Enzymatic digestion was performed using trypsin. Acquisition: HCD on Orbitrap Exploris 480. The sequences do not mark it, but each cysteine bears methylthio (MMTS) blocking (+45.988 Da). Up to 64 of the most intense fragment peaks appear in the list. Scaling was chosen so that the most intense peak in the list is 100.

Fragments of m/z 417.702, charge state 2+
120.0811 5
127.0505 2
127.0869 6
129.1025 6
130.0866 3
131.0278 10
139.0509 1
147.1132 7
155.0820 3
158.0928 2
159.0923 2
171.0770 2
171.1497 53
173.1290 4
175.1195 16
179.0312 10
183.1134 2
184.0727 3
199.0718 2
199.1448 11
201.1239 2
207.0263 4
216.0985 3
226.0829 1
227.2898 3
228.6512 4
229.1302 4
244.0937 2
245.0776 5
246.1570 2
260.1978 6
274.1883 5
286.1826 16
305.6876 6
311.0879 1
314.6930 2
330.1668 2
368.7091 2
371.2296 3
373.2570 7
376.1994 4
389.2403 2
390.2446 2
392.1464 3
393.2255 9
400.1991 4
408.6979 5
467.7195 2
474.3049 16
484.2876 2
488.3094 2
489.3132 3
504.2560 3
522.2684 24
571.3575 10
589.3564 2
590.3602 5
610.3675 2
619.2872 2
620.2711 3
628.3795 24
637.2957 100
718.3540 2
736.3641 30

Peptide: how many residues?
It has 8 residues.

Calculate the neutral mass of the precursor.
833.389 Da, i.e. (m/z − 1.00728) × 2.

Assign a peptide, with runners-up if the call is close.
GCGPTVVR
Chance of being right: 99%
Could also be: nothing close

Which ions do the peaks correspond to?
| m/z | ion |
|---|---|
| 158.0928 | y(1)-NH3 |
| 175.1195 | y(1) |
| 179.0312 | a(2) |
| 207.0263 | b(2) |
| 228.6512 | y(4)-H2O++ |
| 274.1883 | y(2) |
| 286.1826 | y(5)++ |
| 305.6876 | y(6)-H2O++ |
| 314.6930 | y(6)++ |
| 373.2570 | y(3) |
| 408.6979 | parent-H2O++ |
| 474.3049 | y(4) |
| 571.3575 | y(5) |
| 610.3675 | y(6)-H2O |
| 628.3795 | y(6) |